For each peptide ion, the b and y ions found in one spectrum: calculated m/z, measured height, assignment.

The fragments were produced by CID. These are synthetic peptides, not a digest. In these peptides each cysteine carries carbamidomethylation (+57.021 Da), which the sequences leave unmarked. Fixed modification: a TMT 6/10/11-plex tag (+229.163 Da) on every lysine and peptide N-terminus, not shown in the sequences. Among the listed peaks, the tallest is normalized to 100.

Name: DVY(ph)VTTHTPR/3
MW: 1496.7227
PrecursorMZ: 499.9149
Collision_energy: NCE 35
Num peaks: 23
175.119 60 y1
187.113 3 y3++
255.643 75 y4++
272.172 68 y2
306.167 49 y5++
345.197 30 b1
356.690 44 y6++
373.219 96 y3
406.225 11 y7++
444.266 100 b2
510.278 85 y4
527.740 26 y8++
563.263 39 b7++
577.274 29 y9++
611.326 80 y5
613.786 33 b8++
662.313 43 b9++
687.295 88 b3
712.374 50 y6
786.364 72 b4
811.442 6 y7
887.411 28 b5
988.459 7 b6

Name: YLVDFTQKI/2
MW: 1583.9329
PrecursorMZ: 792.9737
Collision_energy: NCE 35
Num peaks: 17
393.234 20 b1
433.271 1 y5++
489.360 12 y2
506.318 24 b2
596.861 2 y8++
605.386 24 b3
617.418 10 y3
718.466 21 y4
720.413 68 b4
727.426 100 b8++
865.534 44 y5
867.481 12 b5
968.529 6 b6
980.561 27 y6
1079.630 23 y7
1096.588 4 b7
1192.714 15 y8

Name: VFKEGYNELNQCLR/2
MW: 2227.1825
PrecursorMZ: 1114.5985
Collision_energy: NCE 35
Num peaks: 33
329.239 7 b1
448.234 11 y3
476.307 14 b2
576.292 15 y4
605.288 1 y9++
648.871 2 b7++
690.335 19 y5
713.393 6 b8++
769.935 6 b9++
803.419 56 y6
826.956 14 b10++
833.565 41 b3
876.949 37 y12++
890.985 25 b11++
932.462 18 y7
950.483 100 y13++
962.608 86 b4
971.001 21 b12++
1019.629 21 b5
1027.543 38 b13++
1046.505 25 y8
1182.692 15 b6
1209.568 7 y9
1266.590 88 y10
1296.735 26 b7
1395.632 47 y11
1425.778 48 b8
1538.862 35 b9
1652.905 21 b10
1752.890 18 y12
1780.963 15 b11
1899.958 42 y13
1940.994 1 b12

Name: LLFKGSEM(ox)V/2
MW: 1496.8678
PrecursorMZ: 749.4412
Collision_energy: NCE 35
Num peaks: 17
265.122 1 y2
343.254 17 b1
456.338 20 b2
481.196 17 y4
509.347 8 b5++
538.218 3 y5
552.863 13 b6++
603.407 22 b3
617.384 100 b7++
690.902 40 b8++
895.476 8 y6
960.665 6 b4
1017.686 1 b5
1042.544 16 y7
1104.718 2 b6
1155.628 16 y8
1233.761 4 b7

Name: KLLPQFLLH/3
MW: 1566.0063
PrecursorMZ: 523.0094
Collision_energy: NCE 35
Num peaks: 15
156.077 13 y1
269.161 8 y2
294.218 2 b1++
350.760 5 b2++
382.245 1 y3
407.302 28 b3++
455.828 3 b4++
490.800 5 y8++
587.428 1 b1
593.392 84 b6++
649.934 100 b7++
700.512 1 b2
706.476 79 b8++
754.425 6 y6
813.596 8 b3